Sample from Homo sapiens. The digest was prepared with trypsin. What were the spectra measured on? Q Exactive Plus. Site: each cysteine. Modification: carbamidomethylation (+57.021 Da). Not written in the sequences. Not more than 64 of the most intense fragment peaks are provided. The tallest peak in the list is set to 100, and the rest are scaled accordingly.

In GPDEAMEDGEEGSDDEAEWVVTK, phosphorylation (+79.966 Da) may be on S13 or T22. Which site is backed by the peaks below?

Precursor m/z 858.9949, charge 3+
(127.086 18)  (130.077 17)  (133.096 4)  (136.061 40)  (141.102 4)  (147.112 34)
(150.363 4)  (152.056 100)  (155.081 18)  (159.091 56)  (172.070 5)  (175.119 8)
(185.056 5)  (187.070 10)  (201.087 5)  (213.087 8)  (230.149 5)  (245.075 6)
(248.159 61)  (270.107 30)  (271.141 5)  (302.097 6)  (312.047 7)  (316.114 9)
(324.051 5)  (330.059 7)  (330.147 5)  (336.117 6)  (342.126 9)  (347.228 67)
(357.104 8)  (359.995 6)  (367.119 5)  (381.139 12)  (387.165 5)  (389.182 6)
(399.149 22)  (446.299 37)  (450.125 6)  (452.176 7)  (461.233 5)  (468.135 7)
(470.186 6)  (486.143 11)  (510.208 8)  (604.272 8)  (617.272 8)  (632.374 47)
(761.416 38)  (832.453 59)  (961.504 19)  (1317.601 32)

The location is S13: GPDEAMEDGEEGS[+79.9663]DDEAEWVVTK. It is S13, and not T22, that fits y2 at 248.159, y3 at 347.228 and y7 at 832.453.

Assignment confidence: 99%
Ions assigned: 147.112 [y1], 248.159 [y2], 347.228 [y3], 446.299 [y4], 632.374 [y5], 761.416 [y6], 832.453 [y7], 961.504 [y8], 155.081 [b2], 270.107 [b3], 399.149 [b4], 470.186 [b5], 230.149 [y2-H2O], 1317.601 [y12-H3PO4], 381.139 [b4-H2O], 452.176 [b5-H2O], 127.086 [a2], 187.070 [int GE], 201.087 [int EA], 213.087 [int PD], 245.075 [int DE], 302.097 [int EDG], 316.114 [int DEA], 342.126 [int PDE], 387.165 [int AEW], 159.091 [imm W]